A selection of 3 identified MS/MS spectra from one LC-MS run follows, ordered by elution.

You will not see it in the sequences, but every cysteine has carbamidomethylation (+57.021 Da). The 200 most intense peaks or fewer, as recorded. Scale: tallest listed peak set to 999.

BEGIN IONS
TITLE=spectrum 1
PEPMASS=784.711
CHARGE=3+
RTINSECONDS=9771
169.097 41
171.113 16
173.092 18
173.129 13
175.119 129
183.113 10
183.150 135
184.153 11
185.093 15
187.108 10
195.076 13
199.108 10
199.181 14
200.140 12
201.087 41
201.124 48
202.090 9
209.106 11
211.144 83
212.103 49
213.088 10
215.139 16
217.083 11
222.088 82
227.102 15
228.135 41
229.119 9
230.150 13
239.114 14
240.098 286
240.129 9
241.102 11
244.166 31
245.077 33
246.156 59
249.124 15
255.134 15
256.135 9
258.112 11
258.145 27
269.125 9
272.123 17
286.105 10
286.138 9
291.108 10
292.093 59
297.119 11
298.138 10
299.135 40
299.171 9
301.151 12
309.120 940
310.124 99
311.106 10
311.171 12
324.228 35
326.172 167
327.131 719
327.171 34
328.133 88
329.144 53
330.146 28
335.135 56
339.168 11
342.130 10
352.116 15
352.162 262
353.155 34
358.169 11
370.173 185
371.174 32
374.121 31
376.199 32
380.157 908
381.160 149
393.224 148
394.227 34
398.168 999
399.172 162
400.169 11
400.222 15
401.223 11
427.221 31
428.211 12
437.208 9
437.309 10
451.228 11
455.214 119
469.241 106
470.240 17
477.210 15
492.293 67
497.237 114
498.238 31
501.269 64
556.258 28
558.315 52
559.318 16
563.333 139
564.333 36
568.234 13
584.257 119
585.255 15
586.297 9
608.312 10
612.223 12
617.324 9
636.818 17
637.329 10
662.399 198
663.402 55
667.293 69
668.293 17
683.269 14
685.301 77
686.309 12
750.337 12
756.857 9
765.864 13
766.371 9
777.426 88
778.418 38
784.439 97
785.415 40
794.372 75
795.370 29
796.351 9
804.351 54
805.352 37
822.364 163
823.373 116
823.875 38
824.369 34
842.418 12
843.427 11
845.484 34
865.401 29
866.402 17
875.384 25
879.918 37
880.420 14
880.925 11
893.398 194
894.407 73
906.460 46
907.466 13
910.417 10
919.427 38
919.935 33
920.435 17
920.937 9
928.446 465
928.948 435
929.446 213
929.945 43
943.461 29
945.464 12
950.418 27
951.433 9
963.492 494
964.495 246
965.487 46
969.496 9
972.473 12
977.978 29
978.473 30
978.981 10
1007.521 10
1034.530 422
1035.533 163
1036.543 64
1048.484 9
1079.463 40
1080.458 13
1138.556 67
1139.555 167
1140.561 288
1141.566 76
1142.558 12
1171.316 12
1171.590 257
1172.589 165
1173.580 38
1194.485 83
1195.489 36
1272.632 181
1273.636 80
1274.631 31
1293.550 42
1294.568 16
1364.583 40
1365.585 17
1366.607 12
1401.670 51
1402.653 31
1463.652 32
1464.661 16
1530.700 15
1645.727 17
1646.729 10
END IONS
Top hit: (-17.03)-QQSAVPLDEETHAGEDVAVFAR
Match confidence: high
Assignments: 175.119 (y1); 246.156 (y2); 393.224 (y3); 492.293 (y4); 563.333 (y5); 662.399 (y6); 777.426 (y7); 906.460 (y8); 963.492 (y9); 1034.530 (y10); 1171.590 (y11); 586.297 (y11(2+)); 1272.632 (y12); 636.818 (y12(2+)); 1401.670 (y13); 765.864 (y14(2+)); 879.918 (y16(2+)); 928.446 (y17(2+)); 977.978 (y18(2+)); 240.098 (b2); 327.131 (b3); 398.168 (b4); 497.237 (b5); 951.433 (b9); 376.199 (y3-NH3); 756.857 (y14-H2O(2+)); 222.088 (b2-H2O); 309.120 (b3-H2O); 380.157 (b4-H2O); 212.103 (a2); 299.135 (a3); 370.173 (a4); 469.241 (a5); 171.113 (int. AV); 183.150 (int. PL-CO); 201.124 (int. LD-CO); 211.144 (int. PL); 217.083 (int. DE-CO); 229.119 (int. LD); 239.114 (int. TH); 245.077 (int. DE); 258.145 (int. SAV); 286.138 (int. DVA); 326.172 (int. PLD); 374.121 (int. DEE); 455.214 (int. PLDE); 584.257 (int. PLDEE); 685.301 (int. PLDEET); 184.153 (int. PL-CO M+1); 241.102 (b2 M+1); 310.124 (b3-H2O M+1); 328.133 (b3 M+1); 371.174 (a4 M+1); 381.160 (b4-H2O M+1); 394.227 (y3 M+1); 399.172 (b4 M+1); 470.240 (a5 M+1); 498.238 (b5 M+1); 564.333 (y5 M+1); 585.255 (int. PLDEE M+1); 663.402 (y6 M+1); 686.309 (int. PLDEET M+1); 766.371 (y14(2+) M+1); 880.420 (y16(2+) M+1); 880.925 (y16(2+) M+2); 907.466 (y8 M+1); 928.948 (y17(2+) M+1); 929.446 (y17(2+) M+2); 929.945 (y17(2+) M+3); 964.495 (y9 M+1); 978.473 (y18(2+) M+1); 978.981 (y18(2+) M+2); 1035.533 (y10 M+1); 1036.543 (y10 M+2); 1172.589 (y11 M+1); 1273.636 (y12 M+1); 1274.631 (y12 M+2)

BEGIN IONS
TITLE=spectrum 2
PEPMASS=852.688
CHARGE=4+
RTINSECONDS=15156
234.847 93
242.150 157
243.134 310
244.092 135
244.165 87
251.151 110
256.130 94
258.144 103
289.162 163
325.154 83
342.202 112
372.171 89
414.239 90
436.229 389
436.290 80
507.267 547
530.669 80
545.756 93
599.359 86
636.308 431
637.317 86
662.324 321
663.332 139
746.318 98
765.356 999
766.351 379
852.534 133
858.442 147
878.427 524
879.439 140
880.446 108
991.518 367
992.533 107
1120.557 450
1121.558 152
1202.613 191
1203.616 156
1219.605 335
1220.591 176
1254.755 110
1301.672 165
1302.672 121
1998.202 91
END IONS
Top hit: LHTYFPVSSLGVLQEDSSNIVELLEEAFNR selected as M+1
Match confidence: fairly high
Assignments: 289.162 (y2); 436.229 (y3); 507.267 (y4); 636.308 (y5); 765.356 (y6); 878.427 (y7); 991.518 (y8); 1120.557 (y9); 1219.605 (y10); 251.151 (b2); 662.324 (b5); 858.442 (b7); 1202.613 (b11); 1301.672 (b12); 242.150 (int. LQ); 243.134 (int. EL); 258.144 (int. SLG); 342.202 (int. IVE); 637.317 (y5 M+1); 663.332 (b5 M+1); 1121.558 (y9 M+1); 1203.616 (b11 M+1); 1302.672 (b12 M+1)

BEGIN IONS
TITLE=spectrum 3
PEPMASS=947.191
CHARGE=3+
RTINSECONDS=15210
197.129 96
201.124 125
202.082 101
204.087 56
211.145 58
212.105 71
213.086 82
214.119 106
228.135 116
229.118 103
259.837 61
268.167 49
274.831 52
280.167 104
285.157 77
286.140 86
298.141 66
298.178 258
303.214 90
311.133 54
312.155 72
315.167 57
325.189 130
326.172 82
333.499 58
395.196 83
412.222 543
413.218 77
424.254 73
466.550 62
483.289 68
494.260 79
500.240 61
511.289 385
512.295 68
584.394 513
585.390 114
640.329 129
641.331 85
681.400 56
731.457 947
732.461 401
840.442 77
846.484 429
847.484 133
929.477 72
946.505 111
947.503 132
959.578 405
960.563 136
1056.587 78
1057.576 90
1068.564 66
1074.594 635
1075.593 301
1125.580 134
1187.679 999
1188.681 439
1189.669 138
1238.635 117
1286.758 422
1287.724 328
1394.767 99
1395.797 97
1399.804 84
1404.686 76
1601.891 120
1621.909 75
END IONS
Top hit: SPINVESLLDGLN(+0.98)SLVLDLDFPALRK
Match confidence: high
Assignments: 303.214 (y2); 584.394 (y5); 731.457 (y6); 846.484 (y7); 959.578 (y8); 1074.594 (y9); 1187.679 (y10); 1286.758 (y11); 1399.804 (y12); 1601.891 (y14); 298.178 (b3); 412.222 (b4); 511.289 (b5); 640.329 (b6); 840.442 (b8); 1068.564 (b10); 1125.580 (b11); 1056.587 (y9-H2O); 1057.576 (y9-NH3); 280.167 (b3-H2O); 395.196 (b4-NH3); 494.260 (b5-NH3); 201.124 (int. SL); 211.145 (int. PI); 214.119 (int. NV); 228.135 (int. IN); 229.118 (int. VE); 286.140 (int. LDG); 325.189 (int. PIN); 424.254 (int. PINV); 512.295 (b5 M+1); 641.331 (b6 M+1); 732.461 (y6 M+1); 847.484 (y7 M+1); 1075.593 (y9 M+1); 1188.681 (y10 M+1)

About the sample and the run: The sample is from Homo sapiens. Conditions of this sample: material: cell line; strain: CAOV3. The peptides result from digestion with trypsin. Fragment ions were generated by HCD.